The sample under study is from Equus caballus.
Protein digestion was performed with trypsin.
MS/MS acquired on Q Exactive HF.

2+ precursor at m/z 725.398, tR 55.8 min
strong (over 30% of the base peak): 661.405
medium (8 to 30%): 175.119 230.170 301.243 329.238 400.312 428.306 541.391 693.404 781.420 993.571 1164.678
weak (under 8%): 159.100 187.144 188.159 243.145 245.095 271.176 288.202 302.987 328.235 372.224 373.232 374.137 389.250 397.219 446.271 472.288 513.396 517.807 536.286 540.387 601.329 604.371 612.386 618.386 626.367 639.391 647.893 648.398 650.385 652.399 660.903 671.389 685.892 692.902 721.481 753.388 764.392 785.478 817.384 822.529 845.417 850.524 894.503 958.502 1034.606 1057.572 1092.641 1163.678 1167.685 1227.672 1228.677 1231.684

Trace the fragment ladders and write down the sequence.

Taking the precursor at m/z 725.398 with its charge of 2+, we get a neutral mass of 1448.781 Da.

Starting from water plus a proton (19.018), the y series reads from the C-terminus:
y1 175.119: +156.101 = R
y2 288.202: +113.083 = L/I
y3 389.250: +101.048 = T
y4 536.286: +147.036 = M(+15.99)
Last y -> MH+ (whole peptide): 913.50 = residues left unassigned

b series (read from the N-terminus; start 1.007, a proton):
b1 329.238: +328.231 = V with the terminal +229.16
b2 428.306: +99.068 = V
b3 541.391: +113.085 = L/I
b5 785.478: +244.087 = perhaps D + E, or M(+15.99) + P (order unknown)

Joining the ladders at b 785.478 and y 536.286: 129.03 = E

Putting the steps together: (tmt)-VVL<244.087>EM(ox)TLR. This is not a full sequence. Read L as L or I.

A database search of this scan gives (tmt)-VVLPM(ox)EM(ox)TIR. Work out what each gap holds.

PM(ox) weighs 244.088, for the gap of 244.087.
Peptide mass: 1448.793 Da (calculated).

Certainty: very high
Fragment annotation: 175.119 y1, 230.170 tag ion, 271.176 y2-NH3, 288.202 y2, 301.243 a1, 329.238 b1, 372.224 y3-NH3, 374.137 internal PM(ox)E, 389.250 y3, 400.312 a2, 428.306 b2, 472.288 y4-CH4SO, 513.396 a3, 536.286 y4, 541.391 b3, 601.329 y5-CH4SO, 693.404 prec-CH4SO^2, 721.481 b5-CH4SO, 785.478 b5, 845.417 y7-CH4SO, 850.524 b6-CH4SO, 958.502 y8-CH4SO, 1057.572 y9-CH4SO